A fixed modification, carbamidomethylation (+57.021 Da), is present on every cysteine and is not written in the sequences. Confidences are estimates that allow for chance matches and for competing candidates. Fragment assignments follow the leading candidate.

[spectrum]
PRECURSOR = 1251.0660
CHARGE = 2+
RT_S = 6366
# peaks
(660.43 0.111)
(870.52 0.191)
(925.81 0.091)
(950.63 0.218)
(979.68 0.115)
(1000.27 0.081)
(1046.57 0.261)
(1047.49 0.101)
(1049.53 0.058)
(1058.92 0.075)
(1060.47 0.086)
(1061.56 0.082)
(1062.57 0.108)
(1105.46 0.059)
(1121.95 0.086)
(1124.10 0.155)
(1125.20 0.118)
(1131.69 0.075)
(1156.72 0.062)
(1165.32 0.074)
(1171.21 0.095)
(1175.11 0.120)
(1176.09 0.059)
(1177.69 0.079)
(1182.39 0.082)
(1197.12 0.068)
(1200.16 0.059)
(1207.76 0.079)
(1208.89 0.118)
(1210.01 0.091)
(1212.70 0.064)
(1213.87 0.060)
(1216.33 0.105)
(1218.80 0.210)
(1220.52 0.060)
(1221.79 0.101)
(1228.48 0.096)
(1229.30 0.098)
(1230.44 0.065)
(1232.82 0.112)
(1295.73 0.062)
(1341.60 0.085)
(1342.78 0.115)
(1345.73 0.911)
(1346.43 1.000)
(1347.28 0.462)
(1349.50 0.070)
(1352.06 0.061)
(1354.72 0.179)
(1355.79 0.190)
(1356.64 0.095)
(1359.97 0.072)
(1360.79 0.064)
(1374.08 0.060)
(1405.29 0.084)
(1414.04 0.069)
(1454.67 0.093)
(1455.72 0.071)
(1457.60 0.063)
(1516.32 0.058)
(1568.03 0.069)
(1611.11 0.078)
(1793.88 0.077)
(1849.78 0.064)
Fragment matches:
y6	660.43
y10	1046.57
y10 isotope	1047.49
y22++	1171.21
y13	1341.60
Putative peptide: CNTAAPMWLN(deam)GTHPSSDEGIVSR
Estimated probability: 25%
Other candidates: CN(deam)TAAPMWLNGTHPSSDEGIVSR (10%)

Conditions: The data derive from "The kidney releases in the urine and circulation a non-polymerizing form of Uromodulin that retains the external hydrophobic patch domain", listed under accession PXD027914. Sample species: Homo sapiens. Sample details: method: Orbitrap Fusion Lumos, trypsin digest, CID. The protease here was trypsin. The technique used to fragment the peptides was CID. Low-resolution MS/MS; allow 0.5 m/z on fragment masses.